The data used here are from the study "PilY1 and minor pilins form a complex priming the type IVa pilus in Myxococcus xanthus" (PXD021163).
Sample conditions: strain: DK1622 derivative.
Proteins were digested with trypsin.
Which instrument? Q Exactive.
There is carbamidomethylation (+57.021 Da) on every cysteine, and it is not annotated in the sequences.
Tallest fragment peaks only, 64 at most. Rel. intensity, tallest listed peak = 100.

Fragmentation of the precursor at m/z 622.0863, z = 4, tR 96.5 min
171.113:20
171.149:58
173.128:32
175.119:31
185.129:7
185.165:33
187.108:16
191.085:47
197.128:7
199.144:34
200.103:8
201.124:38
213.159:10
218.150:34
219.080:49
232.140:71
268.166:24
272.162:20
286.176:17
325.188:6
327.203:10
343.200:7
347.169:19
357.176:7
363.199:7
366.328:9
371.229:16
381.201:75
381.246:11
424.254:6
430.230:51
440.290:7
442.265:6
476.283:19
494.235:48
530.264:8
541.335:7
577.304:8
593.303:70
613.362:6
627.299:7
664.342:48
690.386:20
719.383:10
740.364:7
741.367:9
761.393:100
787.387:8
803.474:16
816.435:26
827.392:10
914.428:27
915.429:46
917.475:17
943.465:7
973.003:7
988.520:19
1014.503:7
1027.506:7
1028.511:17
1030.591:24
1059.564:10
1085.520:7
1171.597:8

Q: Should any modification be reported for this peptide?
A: No, nothing to report.

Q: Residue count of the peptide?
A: 26 residues in total.

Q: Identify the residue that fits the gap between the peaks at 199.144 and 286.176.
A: The gap amounts to 87.032; the matching residue is serine (S) at residue mass 87.032.

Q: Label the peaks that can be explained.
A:
175.119,y(1) +R
232.140,y(2) +G
347.169,y(3) +D
494.235,y(4) +F
593.303,y(5) +V
664.342,y(6) +A
761.393,y(7) +P
381.201,y(7)^2+
988.520,y(10) +AGV
1059.564,y(11) +A
973.003,y(20)^2+
199.144,b(2) +VV
286.176,b(3) +S
541.335,b(6) +LAA
268.166,b(3)-H2O
381.246,b(4)-H2O
171.149,a(2)
171.113,int GL
173.128,int SL-CO
185.129,int LA
187.108,int VS
197.128,int VP
200.103,int AAG
201.124,int SL
272.162,int SLA
325.188,int AGVP
343.200,int SLAA
371.229,int VSLA
530.264,int PAVFD

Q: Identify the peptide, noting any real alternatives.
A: VVSLAAGLASATFTHAAGVPAVFDGR
Confidence in the match: 0.99
Other contenders: none found

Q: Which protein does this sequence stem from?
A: tRNA(His) guanylyltransferase (MXAN_5968, Q1CZS0), residues 109 to 134.

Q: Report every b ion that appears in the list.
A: b2, b3 and b6.

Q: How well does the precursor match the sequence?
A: Taking 622.0854 as the calculated m/z, the error equals +1.4 ppm.

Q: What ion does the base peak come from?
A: The ion y(7) accounts for m/z 761.393: the last 7 residues (PAVFDGR), charge 1+.